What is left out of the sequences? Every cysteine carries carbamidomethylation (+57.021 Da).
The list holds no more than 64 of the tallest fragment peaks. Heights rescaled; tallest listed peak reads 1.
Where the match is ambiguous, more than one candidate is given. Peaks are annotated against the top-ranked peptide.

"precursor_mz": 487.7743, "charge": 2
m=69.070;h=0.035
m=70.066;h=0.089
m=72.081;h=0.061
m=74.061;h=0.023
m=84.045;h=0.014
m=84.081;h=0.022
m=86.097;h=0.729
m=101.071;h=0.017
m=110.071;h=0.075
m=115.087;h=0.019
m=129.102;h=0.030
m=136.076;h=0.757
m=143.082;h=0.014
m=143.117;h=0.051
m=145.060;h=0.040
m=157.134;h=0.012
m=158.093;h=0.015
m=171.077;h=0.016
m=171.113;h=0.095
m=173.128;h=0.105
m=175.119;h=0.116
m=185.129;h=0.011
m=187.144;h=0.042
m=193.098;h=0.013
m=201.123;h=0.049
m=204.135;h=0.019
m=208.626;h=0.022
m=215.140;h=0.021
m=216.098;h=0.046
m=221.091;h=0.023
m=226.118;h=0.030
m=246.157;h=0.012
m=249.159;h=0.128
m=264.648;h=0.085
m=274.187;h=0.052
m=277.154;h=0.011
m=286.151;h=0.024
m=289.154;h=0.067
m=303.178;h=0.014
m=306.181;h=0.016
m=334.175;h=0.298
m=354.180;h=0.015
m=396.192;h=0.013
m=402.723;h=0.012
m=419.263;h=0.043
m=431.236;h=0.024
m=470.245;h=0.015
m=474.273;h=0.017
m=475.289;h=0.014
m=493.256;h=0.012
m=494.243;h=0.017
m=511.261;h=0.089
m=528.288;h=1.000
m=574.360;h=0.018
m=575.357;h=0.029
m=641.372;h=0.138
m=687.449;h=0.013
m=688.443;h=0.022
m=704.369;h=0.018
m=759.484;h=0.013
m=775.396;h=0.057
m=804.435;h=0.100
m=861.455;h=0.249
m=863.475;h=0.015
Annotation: 175.119 (y1 +R); 303.178 (y2 +Q); 431.236 (y3 +Q); 528.288 (y4 +P); 264.648 (y4++); 641.372 (y5 +I); 804.435 (y6 +Y); 402.723 (y6++); 861.455 (y7 +G); 171.113 (b2 +IG); 334.175 (b3 +Y); 158.093 (y1-NH3); 286.151 (y2-NH3); 511.261 (y4-NH3); 143.117 (a2); 306.181 (a3); 193.098 (internal-GY-CO); 221.091 (internal-GY); 226.118 (internal-PQ); 249.159 (internal-YI-CO); 277.154 (internal-YI); 70.066 (imm. P); 84.045 (imm. Q-NH3); 86.097 (imm. L/I); 101.071 (imm. Q); 136.076 (imm. Y)
Peptide call: IGYIPQQR
Probability correct: 99%
Also possible: none found
Mods: none | Elemental formula: C44H71N13O12 | Calculated mass: 973.5345 Da | Mass error: -0.5 ppm | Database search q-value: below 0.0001 | Taxon: Amycolatopsis mediterranei | Observed mass: 973.534 Da

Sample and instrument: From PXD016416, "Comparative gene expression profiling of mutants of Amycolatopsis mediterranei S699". The sample was obtained from Amycolatopsis mediterranei S699. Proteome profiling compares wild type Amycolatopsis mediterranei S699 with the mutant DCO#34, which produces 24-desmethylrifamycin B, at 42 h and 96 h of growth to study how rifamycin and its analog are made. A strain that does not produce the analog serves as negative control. Sample details: material: cells. Proteins were digested with trypsin. Data acquired on Q Exactive.